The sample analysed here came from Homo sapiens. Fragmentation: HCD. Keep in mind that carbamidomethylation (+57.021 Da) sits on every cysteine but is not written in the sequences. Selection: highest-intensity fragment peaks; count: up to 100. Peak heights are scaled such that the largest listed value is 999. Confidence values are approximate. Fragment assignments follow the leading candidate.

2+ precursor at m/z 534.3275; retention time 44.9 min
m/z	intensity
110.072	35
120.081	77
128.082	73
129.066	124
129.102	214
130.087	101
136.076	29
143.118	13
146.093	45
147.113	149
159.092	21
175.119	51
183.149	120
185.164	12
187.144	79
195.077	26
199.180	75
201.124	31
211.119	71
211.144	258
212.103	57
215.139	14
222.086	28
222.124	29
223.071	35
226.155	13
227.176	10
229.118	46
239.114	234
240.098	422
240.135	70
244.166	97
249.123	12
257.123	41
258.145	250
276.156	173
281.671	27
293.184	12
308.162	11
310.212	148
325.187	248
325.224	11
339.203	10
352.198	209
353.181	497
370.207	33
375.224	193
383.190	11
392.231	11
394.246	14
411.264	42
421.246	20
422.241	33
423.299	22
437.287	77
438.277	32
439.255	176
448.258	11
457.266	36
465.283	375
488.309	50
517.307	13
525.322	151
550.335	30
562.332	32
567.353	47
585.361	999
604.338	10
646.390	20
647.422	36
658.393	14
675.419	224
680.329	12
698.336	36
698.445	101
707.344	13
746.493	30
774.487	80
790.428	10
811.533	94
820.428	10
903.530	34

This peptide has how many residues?
Number of residues: 9.

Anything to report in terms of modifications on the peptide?
No, nothing to report.

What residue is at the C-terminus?
Residue: lysine (K).

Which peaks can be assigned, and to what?
| m/z | ion |
|---|---|
| 147.113 | y1+ +K |
| 276.156 | y2+ +E |
| 375.224 | y3+ +V |
| 488.309 | y4+ +L |
| 585.361 | y5+ +P |
| 293.184 | y5++ |
| 698.445 | y6+ +I |
| 811.533 | y7+ +L |
| 257.123 | b2+ +QQ |
| 370.207 | b3+ +L |
| 129.102 | y1-H2O+ |
| 130.087 | y1-NH3+ |
| 258.145 | y2-H2O+ |
| 567.353 | y5-H2O+ |
| 239.114 | b2-H2O+ |
| 240.098 | b2-NH3+ |
| 352.198 | b3-H2O+ |
| 353.181 | b3-NH3+ |
| 465.283 | b4-H2O+ |
| 562.332 | b5-H2O+ |
| 675.419 | b6-H2O+ |
| 774.487 | b7-H2O+ |
| 903.530 | b8-H2O+ |
| 525.322 | precursor-H2O++ |
| 183.149 | internal IP-CO |
| 199.180 | internal LI-CO |
| 201.124 | internal VE-CO |
| 211.144 | internal IP |
| 227.176 | internal LI |
| 229.118 | internal VE |
| 310.212 | internal PLV |
| 423.299 | internal IPLV |
| 439.255 | internal PLVE |

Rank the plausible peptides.
QQLIPLVEK (99%)

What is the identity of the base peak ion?
The annotation at m/z 585.361 is y5+, which stands for the last 5 residues (PLVEK), charge 1+.

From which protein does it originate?
Ubiquitin carboxyl-terminal hydrolase isozyme L5 (UCHL5, Q9Y5K5), residues 307 to 315.

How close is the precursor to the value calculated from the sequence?
Theoretical m/z 534.3266; mass error +1.7 ppm.